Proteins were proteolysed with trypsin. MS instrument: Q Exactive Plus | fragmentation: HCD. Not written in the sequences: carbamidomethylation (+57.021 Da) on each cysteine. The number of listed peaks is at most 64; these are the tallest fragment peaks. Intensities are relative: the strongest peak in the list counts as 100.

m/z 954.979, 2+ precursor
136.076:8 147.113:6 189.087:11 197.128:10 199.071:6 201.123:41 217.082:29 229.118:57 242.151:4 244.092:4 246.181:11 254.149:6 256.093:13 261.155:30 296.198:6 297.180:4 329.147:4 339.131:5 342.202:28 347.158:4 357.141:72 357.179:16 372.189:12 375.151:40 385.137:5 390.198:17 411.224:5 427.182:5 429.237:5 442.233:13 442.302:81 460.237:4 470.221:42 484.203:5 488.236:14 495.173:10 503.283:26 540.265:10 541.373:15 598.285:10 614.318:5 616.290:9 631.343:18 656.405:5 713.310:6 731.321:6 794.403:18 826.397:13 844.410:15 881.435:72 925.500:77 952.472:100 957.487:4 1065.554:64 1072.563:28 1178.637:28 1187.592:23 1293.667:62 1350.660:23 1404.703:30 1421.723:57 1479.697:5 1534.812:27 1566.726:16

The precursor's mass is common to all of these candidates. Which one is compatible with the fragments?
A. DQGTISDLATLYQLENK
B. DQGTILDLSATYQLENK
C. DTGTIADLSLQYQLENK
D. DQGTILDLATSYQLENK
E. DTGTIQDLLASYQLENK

Answer: E

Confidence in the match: 0.99
Peak annotations: 136.076 -> immonium Y; 147.113 -> y1; 189.087 -> a2; 199.071 -> b2-H2O; 217.082 -> b2; 242.151 -> internal-IQ; 244.092 -> internal-QD; 256.093 -> b3-H2O; 261.155 -> y2; 347.158 -> a4; 357.141 -> b4-H2O; 357.179 -> internal-IQD; 372.189 -> y3-H2O; 375.151 -> b4; 390.198 -> y3; 460.237 -> a5; 470.221 -> b5-H2O; 488.236 -> b5; 503.283 -> y4; 598.285 -> b6-H2O; 614.318 -> y5-NH3; 616.290 -> b6; 631.343 -> y5; 713.310 -> b7-H2O; 731.321 -> b7; 794.403 -> y6; 826.397 -> b8-H2O; 844.410 -> b8; 881.435 -> y7; 952.472 -> y8; 957.487 -> b9; 1065.554 -> y9; 1178.637 -> y10; 1293.667 -> y11; 1404.703 -> y12-NH3; 1421.723 -> y12; 1534.812 -> y13
Probably co-isolated: DLLSEYDFPGDDVPVVK, charge 2, m/z 954.47; its peaks: 229.118 -> b2; 246.181 -> y2; 342.202 -> b3; 429.237 -> b4; 442.302 -> y4; 541.373 -> y5; 925.500 -> y9; 1072.563 -> y10; 1187.592 -> y11; 1350.660 -> y12; 1479.697 -> y13; 1566.726 -> y14